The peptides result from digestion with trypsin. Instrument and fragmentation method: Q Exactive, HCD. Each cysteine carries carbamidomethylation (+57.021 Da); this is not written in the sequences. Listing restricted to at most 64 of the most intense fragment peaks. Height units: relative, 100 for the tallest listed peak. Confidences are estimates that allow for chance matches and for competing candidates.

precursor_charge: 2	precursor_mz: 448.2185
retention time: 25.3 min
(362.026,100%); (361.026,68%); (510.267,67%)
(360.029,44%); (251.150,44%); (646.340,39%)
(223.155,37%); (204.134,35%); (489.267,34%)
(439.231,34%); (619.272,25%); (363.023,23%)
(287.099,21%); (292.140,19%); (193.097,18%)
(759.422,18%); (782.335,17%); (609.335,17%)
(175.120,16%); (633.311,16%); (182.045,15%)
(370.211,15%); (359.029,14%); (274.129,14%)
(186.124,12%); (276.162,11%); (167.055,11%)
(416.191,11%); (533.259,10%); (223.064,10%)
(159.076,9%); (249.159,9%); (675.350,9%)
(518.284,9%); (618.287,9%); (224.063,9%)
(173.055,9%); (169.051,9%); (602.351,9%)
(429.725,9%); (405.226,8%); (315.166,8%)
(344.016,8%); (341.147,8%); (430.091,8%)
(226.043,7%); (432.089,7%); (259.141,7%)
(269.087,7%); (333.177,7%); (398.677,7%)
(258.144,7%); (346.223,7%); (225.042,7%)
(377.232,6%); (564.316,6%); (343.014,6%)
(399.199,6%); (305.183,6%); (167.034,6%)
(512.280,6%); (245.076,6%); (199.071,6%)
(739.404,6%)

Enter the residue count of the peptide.
8 amino acid residues.

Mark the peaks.
175.120 (y1+) | 439.231 (y3+) | 510.267 (y4+) | 609.335 (y5+) | 173.055 (b2+) | 287.099 (b3+) | 259.141 (y2-NH3+) | 269.087 (b3-H2O+)

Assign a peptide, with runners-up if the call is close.
DGNVAYTR, probability 99%

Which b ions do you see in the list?
b2 and b3.

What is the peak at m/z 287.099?
m/z 287.099 is labelled b3+, which refers to the first 3 residues (DGN), charge 1+.

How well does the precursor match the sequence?
Calculation gives m/z 448.2170, hence an error of +3.2 ppm.